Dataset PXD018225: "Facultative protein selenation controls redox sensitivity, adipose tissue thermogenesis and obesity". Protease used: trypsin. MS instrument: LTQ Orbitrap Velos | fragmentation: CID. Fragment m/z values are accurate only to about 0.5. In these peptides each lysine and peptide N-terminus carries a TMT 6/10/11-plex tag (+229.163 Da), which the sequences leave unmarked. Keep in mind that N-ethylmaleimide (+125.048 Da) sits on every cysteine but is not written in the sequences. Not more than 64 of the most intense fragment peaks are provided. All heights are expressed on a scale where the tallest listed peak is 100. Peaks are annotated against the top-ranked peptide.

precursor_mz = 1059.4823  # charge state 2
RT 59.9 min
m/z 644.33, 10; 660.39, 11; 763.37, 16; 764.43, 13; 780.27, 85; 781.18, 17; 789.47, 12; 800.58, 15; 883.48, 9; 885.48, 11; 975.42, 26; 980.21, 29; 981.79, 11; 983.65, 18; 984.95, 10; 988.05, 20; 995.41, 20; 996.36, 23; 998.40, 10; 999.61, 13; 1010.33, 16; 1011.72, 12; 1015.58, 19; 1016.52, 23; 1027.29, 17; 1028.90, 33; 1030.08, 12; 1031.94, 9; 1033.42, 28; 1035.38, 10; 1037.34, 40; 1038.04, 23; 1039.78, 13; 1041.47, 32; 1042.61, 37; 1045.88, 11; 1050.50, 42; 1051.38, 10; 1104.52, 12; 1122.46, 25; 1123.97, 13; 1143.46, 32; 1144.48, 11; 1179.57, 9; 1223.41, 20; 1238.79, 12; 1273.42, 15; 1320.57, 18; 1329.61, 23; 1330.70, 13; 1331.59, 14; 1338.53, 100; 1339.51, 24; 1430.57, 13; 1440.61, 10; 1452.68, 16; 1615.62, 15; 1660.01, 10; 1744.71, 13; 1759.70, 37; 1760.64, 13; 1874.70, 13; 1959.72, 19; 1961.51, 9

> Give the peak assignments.
780.27 = y6, 996.36 = y8 +TD, 1143.46 = y9 +F, 1329.61 = y10 +W, 1430.57 = y11 +T, 1759.70 = y13 +TC, 789.47 = b4, 975.42 = b5 +W, 1122.46 = b6 +F, 1223.41 = b7 +T, 1338.53 = b8 +D, 1452.68 = b9 +N, 1615.62 = b10 +Y, 1744.71 = b11 +E, 763.37 = y6-17, 1104.52 = b6-18, 1320.57 = b8-18, 660.39 = a3, 1050.50 = precursor-18^2+, 781.18 = y6 13C, 1144.48 = y9 13C, 1330.70 = y10 13C, 1339.51 = b8 13C, 1760.64 = y13 13C

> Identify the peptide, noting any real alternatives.
ETCTWFTDNYEQAR
Confidence: 0.99

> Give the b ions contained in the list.
b4, b5, b6, b7, b8, b9, b10 and b11.

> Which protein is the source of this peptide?
GDP-L-fucose synthase (Gfus, P23591), residues 307 to 320.

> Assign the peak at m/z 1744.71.
The peak at m/z 1744.71 is b11: the first 11 residues (ETCTWFTDNYE), charge 1+.